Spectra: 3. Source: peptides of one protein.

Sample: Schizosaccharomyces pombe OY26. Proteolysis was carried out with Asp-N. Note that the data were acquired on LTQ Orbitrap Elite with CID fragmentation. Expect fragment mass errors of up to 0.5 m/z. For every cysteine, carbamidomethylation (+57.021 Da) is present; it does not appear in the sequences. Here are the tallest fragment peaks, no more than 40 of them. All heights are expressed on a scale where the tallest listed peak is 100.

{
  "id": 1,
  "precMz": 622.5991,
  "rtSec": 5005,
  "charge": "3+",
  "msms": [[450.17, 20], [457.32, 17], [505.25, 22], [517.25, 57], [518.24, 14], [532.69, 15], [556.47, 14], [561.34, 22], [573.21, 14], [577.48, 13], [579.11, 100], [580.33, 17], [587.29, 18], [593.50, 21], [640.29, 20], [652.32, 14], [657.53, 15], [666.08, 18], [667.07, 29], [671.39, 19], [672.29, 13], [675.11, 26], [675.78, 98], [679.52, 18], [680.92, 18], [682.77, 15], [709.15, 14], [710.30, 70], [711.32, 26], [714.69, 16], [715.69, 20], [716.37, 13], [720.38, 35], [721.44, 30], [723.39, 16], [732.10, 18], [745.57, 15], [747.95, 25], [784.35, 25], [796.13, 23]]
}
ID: DCKIPGIENEMEYHM [0.99]
Peak identities:
- 450.17: y3
- 457.32: b8 2+
- 517.25: b4
- 518.24: b4 isotope
- 579.11: y4 or b10 2+
- 671.39: b6
- 710.30: y5
- 711.32: y5 isotope
- 732.10: y12 2+
- 784.35: b7
- 796.13: y13 2+

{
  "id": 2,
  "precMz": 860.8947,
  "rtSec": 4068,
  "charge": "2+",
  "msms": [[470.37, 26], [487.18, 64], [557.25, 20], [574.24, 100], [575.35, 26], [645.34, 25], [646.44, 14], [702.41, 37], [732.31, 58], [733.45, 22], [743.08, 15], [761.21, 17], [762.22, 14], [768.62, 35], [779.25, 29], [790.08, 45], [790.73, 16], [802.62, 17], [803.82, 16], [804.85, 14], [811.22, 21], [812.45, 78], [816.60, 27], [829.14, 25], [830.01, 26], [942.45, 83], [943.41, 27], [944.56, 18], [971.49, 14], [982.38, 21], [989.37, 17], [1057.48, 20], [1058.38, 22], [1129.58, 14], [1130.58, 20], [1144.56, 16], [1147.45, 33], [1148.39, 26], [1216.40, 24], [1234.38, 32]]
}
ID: DAMTGTSDPLSASPRTN [0.99]
Peak identities:
- 487.18: y4
- 557.25: y5-NH3
- 574.24: y5
- 575.35: y5 isotope
- 645.34: y6
- 702.41: y14 2+
- 732.31: y7
- 733.45: y7 isotope
- 761.21: b8-H2O
- 779.25: b8
- 942.45: y9
- 943.41: y9 isotope
- 989.37: b10
- 1057.48: y10
- 1058.38: b11-H2O
- 1144.56: y11
- 1147.45: b12
- 1148.39: b12 isotope
- 1216.40: b13-H2O
- 1234.38: b13

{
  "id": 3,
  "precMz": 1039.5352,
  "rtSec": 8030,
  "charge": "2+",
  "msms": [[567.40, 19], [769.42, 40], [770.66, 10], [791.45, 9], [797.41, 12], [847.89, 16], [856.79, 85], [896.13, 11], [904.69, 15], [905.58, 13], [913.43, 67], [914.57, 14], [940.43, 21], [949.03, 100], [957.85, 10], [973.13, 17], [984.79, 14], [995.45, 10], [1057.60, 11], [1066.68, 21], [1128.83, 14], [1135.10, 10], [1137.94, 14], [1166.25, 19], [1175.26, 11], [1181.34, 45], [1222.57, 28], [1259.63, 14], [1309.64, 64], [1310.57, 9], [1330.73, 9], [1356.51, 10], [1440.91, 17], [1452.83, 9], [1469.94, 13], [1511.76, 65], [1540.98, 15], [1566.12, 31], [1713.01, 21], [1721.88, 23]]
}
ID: DQIPIAMSPLSNNALFLAY [0.99]
Peak identities:
- 567.40: b5
- 769.42: b7
- 856.79: b8
- 1066.68: b10
- 1222.57: y11
- 1309.64: y12
- 1310.57: y12 isotope
- 1440.91: y13
- 1452.83: b14
- 1511.76: y14
- 1566.12: b15
- 1713.01: b16
- 1721.88: y16

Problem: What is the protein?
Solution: AMP deaminase (ada1, P50998).

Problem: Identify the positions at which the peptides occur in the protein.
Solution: DCKIPGIENEMEYHM (212-226), DQIPIAMSPLSNNALFLAY (626-644), DAMTGTSDPLSASPRTN (770-786).

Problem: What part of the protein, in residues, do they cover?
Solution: They cover 51 of 831 residues (6%).